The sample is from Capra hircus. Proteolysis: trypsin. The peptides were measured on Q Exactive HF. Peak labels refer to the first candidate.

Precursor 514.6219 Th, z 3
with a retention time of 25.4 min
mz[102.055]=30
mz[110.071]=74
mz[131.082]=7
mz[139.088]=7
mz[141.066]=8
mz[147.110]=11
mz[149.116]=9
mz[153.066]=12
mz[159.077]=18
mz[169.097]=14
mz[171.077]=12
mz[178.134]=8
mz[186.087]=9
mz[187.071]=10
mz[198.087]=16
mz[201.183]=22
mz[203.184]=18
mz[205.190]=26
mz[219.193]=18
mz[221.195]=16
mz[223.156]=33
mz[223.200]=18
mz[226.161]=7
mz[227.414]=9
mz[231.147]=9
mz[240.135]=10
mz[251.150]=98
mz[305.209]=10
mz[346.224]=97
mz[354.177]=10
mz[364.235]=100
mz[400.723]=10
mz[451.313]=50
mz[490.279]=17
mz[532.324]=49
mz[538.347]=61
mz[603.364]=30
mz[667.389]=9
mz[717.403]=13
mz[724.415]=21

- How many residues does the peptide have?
  12 residues in total.

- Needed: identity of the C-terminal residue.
  Lysine (K).

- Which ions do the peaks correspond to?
  102.055 -> imm E, 110.071 -> imm H, 131.082 -> int(TG-28), 141.066 -> int(TG-18), 159.077 -> int(TG), 169.097 -> int(PA), 186.087 -> int(AN), 187.071 -> int(GE), 223.156 -> a2, 226.161 -> y1^2+, 231.147 -> b4^2+, 240.135 -> int(PAA), 251.150 -> b2, 346.224 -> b3-18, 354.177 -> int(PAAN), 364.235 -> b3, 400.723 -> b8-18^2+, 451.313 -> y1, 532.324 -> b5, 538.347 -> y2, 603.364 -> b6, 667.389 -> y3, 717.403 -> b7, 724.415 -> y4

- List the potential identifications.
  HLIPAANTGESK(+304.21)
How sure: 99%

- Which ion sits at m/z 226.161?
  The peak at m/z 226.161 is assigned to y1^2+, which represents the last residue (K), charge 2+.

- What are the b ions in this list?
  b2, b3, b4, b5, b6 and b7.